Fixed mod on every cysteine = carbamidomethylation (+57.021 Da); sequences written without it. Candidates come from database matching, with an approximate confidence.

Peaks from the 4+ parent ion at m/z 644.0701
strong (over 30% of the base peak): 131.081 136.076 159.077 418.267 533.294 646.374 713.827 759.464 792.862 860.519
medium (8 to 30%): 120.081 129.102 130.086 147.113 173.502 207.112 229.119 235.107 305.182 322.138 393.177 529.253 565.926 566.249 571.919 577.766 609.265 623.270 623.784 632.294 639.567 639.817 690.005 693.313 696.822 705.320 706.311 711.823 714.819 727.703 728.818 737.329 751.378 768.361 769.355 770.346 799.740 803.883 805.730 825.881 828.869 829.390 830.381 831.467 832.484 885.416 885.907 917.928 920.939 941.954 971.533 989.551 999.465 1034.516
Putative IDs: unassigned
Measured neutral mass: 2572.251 Da

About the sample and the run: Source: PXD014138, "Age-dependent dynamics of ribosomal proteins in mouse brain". Origin (species): Mus musculus. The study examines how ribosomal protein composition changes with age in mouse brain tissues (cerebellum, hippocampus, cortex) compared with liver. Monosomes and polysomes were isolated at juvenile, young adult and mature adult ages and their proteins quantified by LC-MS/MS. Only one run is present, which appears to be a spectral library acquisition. Experimental condition: strain: CD-1 IGS. Cleaved with trypsin. Source instrument: Orbitrap Fusion.